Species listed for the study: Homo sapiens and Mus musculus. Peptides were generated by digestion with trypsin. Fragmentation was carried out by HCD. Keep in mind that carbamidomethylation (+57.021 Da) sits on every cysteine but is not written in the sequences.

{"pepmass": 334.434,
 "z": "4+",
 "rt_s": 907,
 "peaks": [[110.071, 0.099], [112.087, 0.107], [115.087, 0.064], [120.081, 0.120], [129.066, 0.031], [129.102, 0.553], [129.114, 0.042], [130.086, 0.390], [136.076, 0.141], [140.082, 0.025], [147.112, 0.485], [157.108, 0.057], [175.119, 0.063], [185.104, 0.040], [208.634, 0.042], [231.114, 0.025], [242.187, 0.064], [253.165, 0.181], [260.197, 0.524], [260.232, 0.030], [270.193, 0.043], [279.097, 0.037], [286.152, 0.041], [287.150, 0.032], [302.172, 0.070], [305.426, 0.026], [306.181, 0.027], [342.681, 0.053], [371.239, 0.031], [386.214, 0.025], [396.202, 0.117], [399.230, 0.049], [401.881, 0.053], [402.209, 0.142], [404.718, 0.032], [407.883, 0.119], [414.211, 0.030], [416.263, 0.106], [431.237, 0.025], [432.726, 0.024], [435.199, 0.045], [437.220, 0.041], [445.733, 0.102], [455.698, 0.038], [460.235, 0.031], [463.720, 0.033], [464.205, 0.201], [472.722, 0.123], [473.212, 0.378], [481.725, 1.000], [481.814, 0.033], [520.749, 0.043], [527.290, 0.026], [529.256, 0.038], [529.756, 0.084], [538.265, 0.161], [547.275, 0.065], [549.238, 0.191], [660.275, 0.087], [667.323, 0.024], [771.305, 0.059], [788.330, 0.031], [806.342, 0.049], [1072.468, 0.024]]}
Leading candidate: IREQNRYDLK
Confidence: 99%
Modifications: none
Molecular formula: C57H95N19O18
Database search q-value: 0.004
Neutral mass: 1333.707 Da
Matched peaks: {"Imm-R-NH3": 112.087, "y1-H2O": 129.102, "Imm-R": 129.114, "y1-NH3": 130.086, "Imm-Y": 136.076, "y1": 147.112, "y2-H2O": 242.187, "b2-NH3": 253.165, "y2": 260.197, "b2": 270.193, "a3": 371.239, "y6-NH3^2": 396.202, "b3": 399.230, "y6^2": 404.718, "y9^3": 407.883, "int REQ": 414.211, "int RYD": 435.199, "y7-NH3^2": 460.235, "b4": 527.290, "b8-H2O^2": 529.256, "b8-NH3^2": 529.756, "b8^2": 538.265, "int NRYD": 549.238}